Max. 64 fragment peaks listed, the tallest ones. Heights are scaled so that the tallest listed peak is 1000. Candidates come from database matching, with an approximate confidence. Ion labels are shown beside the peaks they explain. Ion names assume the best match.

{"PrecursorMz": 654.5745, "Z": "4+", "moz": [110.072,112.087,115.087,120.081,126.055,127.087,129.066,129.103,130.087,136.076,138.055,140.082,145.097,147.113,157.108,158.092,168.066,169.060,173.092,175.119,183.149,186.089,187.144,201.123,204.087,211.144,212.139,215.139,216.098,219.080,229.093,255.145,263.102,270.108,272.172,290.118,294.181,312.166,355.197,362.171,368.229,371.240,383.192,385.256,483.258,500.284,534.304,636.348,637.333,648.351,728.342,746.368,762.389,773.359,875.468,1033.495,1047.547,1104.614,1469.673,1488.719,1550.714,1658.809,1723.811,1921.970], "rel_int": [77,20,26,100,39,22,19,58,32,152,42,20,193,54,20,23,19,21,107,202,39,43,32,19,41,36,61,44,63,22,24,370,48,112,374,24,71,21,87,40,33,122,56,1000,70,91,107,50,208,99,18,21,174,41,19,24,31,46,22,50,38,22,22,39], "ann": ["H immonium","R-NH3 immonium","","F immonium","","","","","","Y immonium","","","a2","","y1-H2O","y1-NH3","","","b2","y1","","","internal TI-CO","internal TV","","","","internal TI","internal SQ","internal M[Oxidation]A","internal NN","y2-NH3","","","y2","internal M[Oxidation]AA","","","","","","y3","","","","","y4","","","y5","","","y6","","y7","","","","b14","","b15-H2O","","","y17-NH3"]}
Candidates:
1. TASQM[Oxidation]AAFVGNHHTVATINNYVPR [90%]
Precursor error: -0.8 ppm
Share of listed intensity explained: 48%
Backbone bonds with an ion: 9 of 23
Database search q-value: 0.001
Residues whose order the peaks leave open: T1-A2, S3-T14, V15-T17

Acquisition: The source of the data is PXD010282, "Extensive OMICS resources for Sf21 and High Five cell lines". Species in the dataset: Spodoptera frugiperda and Trichoplusia ni. Experimental condition: strain: Sf21; material: cells; extract: tryptic peptides, high pH reversed-phase prefractionated; method: MaxQuant Andromeda peak list, HCD FTMS. Proteolytic enzyme: trypsin. Fragment m/z values are singly charged equivalents where a charge could be assigned, and as recorded otherwise.